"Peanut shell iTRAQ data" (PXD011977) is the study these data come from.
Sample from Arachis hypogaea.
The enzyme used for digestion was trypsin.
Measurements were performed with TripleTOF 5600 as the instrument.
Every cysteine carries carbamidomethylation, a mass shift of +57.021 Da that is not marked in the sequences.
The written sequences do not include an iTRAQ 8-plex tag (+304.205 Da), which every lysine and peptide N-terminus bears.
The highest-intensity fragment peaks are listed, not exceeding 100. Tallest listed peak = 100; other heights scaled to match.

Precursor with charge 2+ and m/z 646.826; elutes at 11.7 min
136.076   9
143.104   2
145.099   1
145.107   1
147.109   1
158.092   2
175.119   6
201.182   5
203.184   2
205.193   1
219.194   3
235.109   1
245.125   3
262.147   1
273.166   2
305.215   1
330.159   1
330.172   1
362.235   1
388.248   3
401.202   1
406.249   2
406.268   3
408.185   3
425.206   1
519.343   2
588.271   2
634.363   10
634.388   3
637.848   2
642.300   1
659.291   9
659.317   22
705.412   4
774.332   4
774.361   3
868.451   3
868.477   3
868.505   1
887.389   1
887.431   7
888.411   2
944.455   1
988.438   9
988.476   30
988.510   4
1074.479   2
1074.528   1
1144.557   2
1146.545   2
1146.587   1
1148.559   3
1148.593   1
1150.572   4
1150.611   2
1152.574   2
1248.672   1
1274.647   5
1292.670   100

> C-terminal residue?
Arginine [R].

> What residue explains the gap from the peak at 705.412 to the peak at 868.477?
The difference is 163.065, which corresponds to tyrosine (Y), residue mass 163.063.

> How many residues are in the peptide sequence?
Residues: 8.

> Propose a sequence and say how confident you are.
TLDAYYSR
Confidence: 0.99

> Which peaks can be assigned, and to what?
precursor at 1292.670 | y5 at 659.317 | b3 at 634.363 | imm Y at 136.076 | y7 at 887.431 | y1 at 175.119 | b4 at 705.412 | y6 at 774.332 | y2-NH3 at 245.125 | b5 at 868.477 | b1 at 406.268 | y3-NH3 at 408.185 | precursor-H2O++ at 637.848 | y4 at 588.271 | b2 at 519.343 | y1-NH3 at 158.092 | intact tag at 305.215 | y2 at 262.147 | y3 at 425.206 | y5-NH3 at 642.300 | y5++ at 330.159

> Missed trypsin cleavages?
None present.

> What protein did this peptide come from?
Vacuolar proton pump subunit B (Ahy_A09g041904, A0A445BE58), residues 493 to 500 (not unique: other genes encoding it, 1).

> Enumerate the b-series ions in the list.
b1, b2, b3, b4 and b5.